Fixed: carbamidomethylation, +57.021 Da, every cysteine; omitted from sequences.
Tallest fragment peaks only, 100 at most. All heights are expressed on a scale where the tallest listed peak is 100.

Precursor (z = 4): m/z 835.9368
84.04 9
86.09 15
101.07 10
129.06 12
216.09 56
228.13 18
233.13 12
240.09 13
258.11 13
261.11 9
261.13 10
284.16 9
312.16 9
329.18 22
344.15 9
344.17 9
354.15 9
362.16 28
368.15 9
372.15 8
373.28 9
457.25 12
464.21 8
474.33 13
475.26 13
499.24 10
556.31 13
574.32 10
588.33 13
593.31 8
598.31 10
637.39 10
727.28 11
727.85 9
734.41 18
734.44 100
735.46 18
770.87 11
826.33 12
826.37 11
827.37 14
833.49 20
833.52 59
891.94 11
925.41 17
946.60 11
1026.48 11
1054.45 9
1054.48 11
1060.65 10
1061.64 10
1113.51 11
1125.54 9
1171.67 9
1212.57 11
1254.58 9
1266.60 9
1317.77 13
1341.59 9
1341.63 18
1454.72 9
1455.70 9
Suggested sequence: TNLSTVSDCVHQVVELLQEQNIVPYTIIK [0.90]
Monoisotopic mass: 3339.7384 Da | Precursor mass error: -6.1 ppm | Explained intensity: 40% | Bond coverage: 10 of 28 | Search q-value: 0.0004 | Protein's organism: Homo sapiens | Order taken from the database: T1-N2, L3-V14, E15-L16, L17-Q20, I27-K29
Ions assigned: 84.04 is E-H2O immonium | 86.09 is L/I immonium | 101.07 is Q immonium | 216.09 is b2 | 312.16 is b3-NH3 | 372.15 is internal EQN | 373.28 is y3 | 474.33 is y4 | 598.31 is b6-H2O | 637.39 is y5 | 734.44 is y6 | 770.87 is b14^2+ | 833.52 is y7 | 891.94 is b16^2+ | 946.60 is y8 | 1060.65 is y9 | 1171.67 is y10-NH3

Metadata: The analysed material came from Homo sapiens. Tryptic digest of 4 µg cell lysate injected directly on a 2 m, 100 µm i.d. monolithic silica C18 capillary column; 8 h gradient at 500 nL/min; TripleTOF 5600; UniProt search, 1% FDR. The proteins were cleaved with trypsin. The instrument was TripleTOF 5600.